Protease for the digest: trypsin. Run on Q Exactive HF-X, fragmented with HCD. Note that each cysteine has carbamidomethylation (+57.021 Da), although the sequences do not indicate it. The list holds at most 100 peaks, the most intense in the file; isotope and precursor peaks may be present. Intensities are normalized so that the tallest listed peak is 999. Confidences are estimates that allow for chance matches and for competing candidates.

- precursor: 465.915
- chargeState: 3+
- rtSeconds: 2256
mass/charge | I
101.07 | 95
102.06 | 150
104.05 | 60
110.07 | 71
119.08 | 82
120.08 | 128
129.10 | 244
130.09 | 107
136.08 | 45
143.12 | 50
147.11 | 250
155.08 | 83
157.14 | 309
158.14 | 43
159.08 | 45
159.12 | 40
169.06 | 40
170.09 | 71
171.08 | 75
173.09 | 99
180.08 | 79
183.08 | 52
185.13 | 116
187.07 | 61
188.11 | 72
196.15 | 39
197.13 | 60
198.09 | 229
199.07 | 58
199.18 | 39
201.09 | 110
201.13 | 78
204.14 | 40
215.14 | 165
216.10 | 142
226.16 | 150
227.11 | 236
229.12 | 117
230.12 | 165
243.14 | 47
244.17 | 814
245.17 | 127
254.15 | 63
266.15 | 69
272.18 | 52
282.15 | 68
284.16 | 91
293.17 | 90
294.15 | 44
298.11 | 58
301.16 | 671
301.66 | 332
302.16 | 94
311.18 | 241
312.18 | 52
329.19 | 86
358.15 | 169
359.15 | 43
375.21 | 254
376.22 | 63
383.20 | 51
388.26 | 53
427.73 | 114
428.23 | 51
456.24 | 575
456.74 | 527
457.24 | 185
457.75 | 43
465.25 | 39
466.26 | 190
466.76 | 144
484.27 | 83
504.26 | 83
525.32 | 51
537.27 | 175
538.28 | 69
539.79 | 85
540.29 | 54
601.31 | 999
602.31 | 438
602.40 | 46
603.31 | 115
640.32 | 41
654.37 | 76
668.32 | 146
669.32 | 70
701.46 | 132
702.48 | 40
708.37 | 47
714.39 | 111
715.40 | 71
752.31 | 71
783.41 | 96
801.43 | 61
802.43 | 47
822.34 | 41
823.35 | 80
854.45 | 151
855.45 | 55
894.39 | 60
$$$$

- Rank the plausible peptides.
  EAVEIAEEHAGLK (99%)

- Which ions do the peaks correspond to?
  y1	147.11
y3^2	159.12
y4	388.26
y5	525.32
y6	654.37
y7	783.41
y8	854.45
y8^2	427.73
y9^2	484.27
b2	201.09
y1-H2O	129.10
y1-NH3	130.09
y7-H2O^2	383.20
y10-H2O^2	539.79
b2-H2O	183.08
b3-H2O	282.15
a1	102.06
a2	173.09
Imm-H	110.07
y8^2 isotope	428.23
y10-H2O^2 isotope	540.29
y8 isotope	855.45
Probably co-isolated: QSIPEMPK (2+), giving b2 216.10, y2 244.17, b3 329.19, y3 375.21, y4 504.26, y5 601.31, y6 714.39, y7 801.43